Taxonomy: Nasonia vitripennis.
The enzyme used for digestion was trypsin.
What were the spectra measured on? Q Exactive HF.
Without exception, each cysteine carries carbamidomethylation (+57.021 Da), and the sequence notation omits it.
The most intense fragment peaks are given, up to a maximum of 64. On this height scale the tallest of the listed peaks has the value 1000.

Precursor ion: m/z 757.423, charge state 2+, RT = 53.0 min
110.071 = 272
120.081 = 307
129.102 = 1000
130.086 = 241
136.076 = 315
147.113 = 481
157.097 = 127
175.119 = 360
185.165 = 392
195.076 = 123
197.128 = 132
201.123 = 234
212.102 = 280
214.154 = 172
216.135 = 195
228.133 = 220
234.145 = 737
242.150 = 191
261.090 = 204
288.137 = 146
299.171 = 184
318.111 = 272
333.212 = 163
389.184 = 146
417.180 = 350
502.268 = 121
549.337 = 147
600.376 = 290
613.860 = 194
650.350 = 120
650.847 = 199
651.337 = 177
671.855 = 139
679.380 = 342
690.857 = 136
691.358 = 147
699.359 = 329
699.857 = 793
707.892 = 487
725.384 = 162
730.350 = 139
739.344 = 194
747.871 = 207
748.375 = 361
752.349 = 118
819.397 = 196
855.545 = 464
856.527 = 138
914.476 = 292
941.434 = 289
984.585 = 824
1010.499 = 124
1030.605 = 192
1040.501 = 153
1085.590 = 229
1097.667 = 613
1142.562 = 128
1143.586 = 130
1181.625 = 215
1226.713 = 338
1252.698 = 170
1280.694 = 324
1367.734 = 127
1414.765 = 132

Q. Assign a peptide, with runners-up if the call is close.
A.
1. VGMEIEVRPGLVSK (almost certain, 99%)

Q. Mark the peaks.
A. y(1) (147.113); y(2) (234.145); y(3) (333.212); y(6) (600.376); y(8) (855.545); y(9) (984.585); y(10) (1097.667); y(10) 2+ (549.337); y(11) (1226.713); y(11) 2+ (613.860); y(12) 2+ (679.380); y(13) (1414.765); y(13) 2+ (707.892); b(2) (157.097); b(3) (288.137); b(4) (417.180); b(8) (914.476); b(11) (1181.625); b(12) (1280.694); b(13) (1367.734); y(1)-NH3 (130.086); y(2)-H2O (216.135); a(2) (129.102); a(4) (389.184); ME internal (261.090); GME internal (318.111)

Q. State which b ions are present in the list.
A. b2, b3, b4, b8, b11, b12 and b13.

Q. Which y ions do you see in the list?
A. y1, y2, y3, y6, y8, y9, y10, y11, y12 and y13.